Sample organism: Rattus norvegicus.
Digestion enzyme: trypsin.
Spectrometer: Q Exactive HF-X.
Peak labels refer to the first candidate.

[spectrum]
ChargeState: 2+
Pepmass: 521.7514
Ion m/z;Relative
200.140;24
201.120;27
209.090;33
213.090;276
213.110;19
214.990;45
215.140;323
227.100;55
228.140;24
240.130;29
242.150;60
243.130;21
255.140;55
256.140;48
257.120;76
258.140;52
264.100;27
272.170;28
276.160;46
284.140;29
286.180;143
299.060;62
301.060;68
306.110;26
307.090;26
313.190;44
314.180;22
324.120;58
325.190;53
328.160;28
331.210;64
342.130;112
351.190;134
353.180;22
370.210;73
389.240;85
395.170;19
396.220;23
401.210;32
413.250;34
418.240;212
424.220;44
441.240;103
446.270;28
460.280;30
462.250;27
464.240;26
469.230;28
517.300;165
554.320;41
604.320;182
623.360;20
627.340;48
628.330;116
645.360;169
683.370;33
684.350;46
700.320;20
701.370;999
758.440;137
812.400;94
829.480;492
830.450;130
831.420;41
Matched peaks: 331.210 [y3 +GVR]; 418.240 [y4 +S]; 604.320 [y5 +W]; 701.370 [y6 +P]; 351.190 [y6(2+)]; 464.240 [y8(2+) +PE]; 213.090 [b2 +DP]; 342.130 [b3 +E]; 314.180 [y3-17]; 401.210 [y4-17]; 683.370 [y6-18]; 684.350 [y6-17]; 812.400 [y7-18]; 324.120 [b3-18]; 284.140 [internal PW]
Proposed peptide: DPEPWSGVR (0.99)
Chemical formula: C46H67N13O15
Calculated mass: 1041.4880 Da
Mass error: +0.3 ppm
Explained intensity: 41%
Termini: one end was not made by the enzyme
Order not fixed by the main ion series: G7-R9